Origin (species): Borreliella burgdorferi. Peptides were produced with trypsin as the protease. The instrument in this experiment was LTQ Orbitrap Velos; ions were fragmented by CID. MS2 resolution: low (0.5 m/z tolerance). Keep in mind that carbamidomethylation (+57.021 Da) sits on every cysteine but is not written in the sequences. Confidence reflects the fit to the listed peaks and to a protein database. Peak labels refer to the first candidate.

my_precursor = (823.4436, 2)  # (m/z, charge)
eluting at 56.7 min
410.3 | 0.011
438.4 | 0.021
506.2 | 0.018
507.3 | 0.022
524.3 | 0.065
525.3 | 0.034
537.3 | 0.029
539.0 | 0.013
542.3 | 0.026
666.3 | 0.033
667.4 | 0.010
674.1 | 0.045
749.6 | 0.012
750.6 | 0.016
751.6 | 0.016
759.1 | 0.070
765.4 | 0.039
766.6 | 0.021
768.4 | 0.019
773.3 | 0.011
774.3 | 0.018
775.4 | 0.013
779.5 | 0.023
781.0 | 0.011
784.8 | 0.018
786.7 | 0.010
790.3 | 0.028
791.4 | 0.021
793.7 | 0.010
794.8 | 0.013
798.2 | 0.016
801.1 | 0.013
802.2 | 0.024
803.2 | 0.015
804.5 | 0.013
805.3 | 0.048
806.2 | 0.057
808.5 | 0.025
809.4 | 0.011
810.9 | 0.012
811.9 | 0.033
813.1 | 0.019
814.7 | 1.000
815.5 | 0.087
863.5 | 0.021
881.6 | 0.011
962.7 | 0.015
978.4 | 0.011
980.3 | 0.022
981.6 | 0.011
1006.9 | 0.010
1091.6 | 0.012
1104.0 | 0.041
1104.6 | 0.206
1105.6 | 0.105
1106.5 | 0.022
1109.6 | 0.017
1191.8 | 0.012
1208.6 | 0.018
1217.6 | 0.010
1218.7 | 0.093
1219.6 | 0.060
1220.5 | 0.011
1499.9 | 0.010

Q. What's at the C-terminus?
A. The residue is lysine (K).

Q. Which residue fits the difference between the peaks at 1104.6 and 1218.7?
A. The two peaks differ by 114.1; this matches asparagine (N), residue mass 114.0.

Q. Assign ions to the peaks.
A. {"438.4": "y3", "537.3": "y4", "666.3": "y5", "765.4": "y6", "1104.6": "y9", "1218.7": "y10", "674.1": "y11^2+", "759.1": "y13^2+", "542.3": "b5", "524.3": "b5-H2O", "863.5": "b8-H2O", "814.7": "p-H2O^2+", "667.4": "y5 isotope", "766.6": "y6 isotope", "1105.6": "y9 isotope", "1219.6": "y10 isotope"}

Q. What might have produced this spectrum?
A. EGLKNPEIVEVYQK, high

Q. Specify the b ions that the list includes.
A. b5.

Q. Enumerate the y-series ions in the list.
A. y3, y4, y5, y6, y9, y10, y11 and y13.

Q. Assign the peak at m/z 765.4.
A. It is y6 at m/z 765.4: the last 6 residues (VEVYQK), charge 1+.